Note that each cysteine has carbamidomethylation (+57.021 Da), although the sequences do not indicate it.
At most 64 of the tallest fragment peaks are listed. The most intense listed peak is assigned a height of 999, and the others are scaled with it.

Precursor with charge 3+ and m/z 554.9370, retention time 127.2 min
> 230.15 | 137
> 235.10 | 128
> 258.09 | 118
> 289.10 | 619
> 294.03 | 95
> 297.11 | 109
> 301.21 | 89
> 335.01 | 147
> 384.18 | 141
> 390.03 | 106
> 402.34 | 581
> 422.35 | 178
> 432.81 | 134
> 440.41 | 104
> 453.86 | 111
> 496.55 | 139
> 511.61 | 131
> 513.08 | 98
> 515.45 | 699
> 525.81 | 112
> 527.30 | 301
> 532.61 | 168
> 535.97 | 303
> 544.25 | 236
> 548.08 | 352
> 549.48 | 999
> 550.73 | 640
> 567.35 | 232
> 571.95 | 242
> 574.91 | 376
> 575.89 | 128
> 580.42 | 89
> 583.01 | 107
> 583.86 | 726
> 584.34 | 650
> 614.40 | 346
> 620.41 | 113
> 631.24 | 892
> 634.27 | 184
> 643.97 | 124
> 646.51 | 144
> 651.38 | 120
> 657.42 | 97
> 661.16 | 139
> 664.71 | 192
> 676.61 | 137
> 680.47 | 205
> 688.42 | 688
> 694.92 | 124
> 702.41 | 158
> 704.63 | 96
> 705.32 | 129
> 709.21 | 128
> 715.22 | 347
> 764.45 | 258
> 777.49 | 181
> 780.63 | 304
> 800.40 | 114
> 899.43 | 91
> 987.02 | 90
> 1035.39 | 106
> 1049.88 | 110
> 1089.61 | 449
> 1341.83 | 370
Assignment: AYDEDGIVEGVILNR
Assignment confidence: 99%
Chemical formula: C72H115N19O26; Calculated monoisotopic mass: 1661.8261 Da; Error: -22.2 ppm; Intensity explained: 29%; Backbone bonds with an ion: 9 of 14; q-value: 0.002; From protein: Small ribosomal subunit protein bS1 (rpsA1, A0A975B6P7); Location: 135-149
Annotation: 235.10 [b2], 289.10 [y2], 402.34 [y3], 515.45 [y4], 574.91 [b11^2+], 614.40 [y5], 631.24 [b12^2+], 651.38 [b6], 657.42 [y12^2+], 715.22 [y13^2+], 764.45 [b7], 800.40 [y7], 899.43 [y8]

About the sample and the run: The material is from Desulfonema limicola str. Jadebusen. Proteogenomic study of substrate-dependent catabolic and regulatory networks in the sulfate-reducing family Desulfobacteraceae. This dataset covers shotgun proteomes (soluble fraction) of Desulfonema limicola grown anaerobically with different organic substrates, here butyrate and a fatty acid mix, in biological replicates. The sample: strain: Jadebusen; material: cells; extract: whole-cell urea/thiourea lysate, tryptic in-solution digest (shotgun). Protein cleavage by trypsin. Measurements were performed with Bruker Daltonics amaZon series as the instrument. Fragments were measured at unit resolution, so match them within 0.5 m/z.